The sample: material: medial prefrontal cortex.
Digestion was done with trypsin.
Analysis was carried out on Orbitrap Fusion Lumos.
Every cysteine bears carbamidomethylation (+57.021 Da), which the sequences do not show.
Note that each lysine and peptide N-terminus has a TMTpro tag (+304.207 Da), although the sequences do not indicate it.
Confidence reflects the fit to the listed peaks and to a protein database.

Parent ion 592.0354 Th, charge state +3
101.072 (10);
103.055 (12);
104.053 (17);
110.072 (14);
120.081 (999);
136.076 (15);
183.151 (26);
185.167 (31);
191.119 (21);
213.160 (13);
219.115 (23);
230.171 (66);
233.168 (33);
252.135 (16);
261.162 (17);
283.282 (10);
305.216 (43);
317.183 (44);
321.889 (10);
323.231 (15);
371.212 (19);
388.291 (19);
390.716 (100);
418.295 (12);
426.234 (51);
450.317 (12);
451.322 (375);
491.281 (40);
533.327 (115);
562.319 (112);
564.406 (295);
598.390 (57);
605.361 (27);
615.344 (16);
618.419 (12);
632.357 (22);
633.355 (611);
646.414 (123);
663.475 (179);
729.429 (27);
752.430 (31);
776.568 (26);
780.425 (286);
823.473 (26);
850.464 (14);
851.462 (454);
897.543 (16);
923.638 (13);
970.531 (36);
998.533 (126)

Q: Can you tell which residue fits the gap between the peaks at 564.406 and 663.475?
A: For a gap of 99.069, the match is valine (V), with residue mass 99.068.

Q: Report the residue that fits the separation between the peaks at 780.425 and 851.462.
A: The spacing of 71.037 matches alanine (A), whose residue mass is 71.037.

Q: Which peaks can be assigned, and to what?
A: 451.322 is y1 | 564.406 is y2 | 663.475 is y3 | 776.568 is y4 | 923.638 is y5 | 491.281 is b2 | 562.319 is b3 | 633.355 is b4 | 780.425 is b5 | 851.462 is b6 | 998.533 is b7 | 615.344 is b4-H2O | 605.361 is a4 | 752.430 is a5 | 823.473 is a6 | 970.531 is a7 | 185.167 is internal IV-CO | 191.119 is internal AF-CO | 213.160 is internal IV | 219.115 is internal AF | 233.168 is internal FI-CO | 261.162 is internal FI | 120.081 is F immonium | 305.216 is cleaved tag

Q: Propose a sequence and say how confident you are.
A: GEAAFAFIVLK
Est. probability: 99%